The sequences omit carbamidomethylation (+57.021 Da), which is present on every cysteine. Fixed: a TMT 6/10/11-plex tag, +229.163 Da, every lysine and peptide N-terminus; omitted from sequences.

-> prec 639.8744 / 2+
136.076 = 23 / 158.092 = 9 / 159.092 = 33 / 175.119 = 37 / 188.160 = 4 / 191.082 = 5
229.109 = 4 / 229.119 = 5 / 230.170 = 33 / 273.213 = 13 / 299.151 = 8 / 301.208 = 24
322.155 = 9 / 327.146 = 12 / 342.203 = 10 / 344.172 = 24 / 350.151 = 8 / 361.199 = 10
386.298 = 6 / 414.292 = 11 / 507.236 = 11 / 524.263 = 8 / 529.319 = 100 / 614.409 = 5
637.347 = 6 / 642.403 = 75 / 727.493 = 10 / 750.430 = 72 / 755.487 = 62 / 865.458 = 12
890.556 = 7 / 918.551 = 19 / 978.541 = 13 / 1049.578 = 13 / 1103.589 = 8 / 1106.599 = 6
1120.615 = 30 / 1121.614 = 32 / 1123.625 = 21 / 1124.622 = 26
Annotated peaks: 529.319 [b3] | 642.403 [b4] | 750.430 [y5] | 755.487 [b5] | 175.119 [y1] | 159.092 [immonium W] | 230.170 [whole tag] | 344.172 [y2-NH3] | 301.208 [b1] | 136.076 [immonium Y] | 918.551 [b6] | 273.213 [a1] | 978.541 [y7] | 865.458 [y6] | 507.236 [y3-NH3] | 414.292 [b2] | 361.199 [y2] | 342.203 [internal IDL] | 727.493 [a5] | 322.155 [internal YW-CO] | 158.092 [y1-NH3] | 350.151 [internal YW] | 524.263 [y3] | 890.556 [a6] | 637.347 [y4] | 386.298 [a2] | 614.409 [a4] | 229.119 [internal ID]
Candidates, best first:
* AIDLLYWR, 0.99
Calculated monoisotopic mass: 1277.7335 Da | Precursor mass error: +0.6 ppm | Protein match: Reticulon-1 (Rtn1, Q64548) | Organism: Rattus norvegicus | Precursor neutral mass: 1277.734 Da | Stretches of unproven order: none

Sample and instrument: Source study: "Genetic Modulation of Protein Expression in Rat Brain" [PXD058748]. Taxon: Rattus norvegicus. Sample conditions: material: whole brain. Proteolysis was carried out with trypsin. The spectra come from Orbitrap Fusion, and fragmentation was by HCD.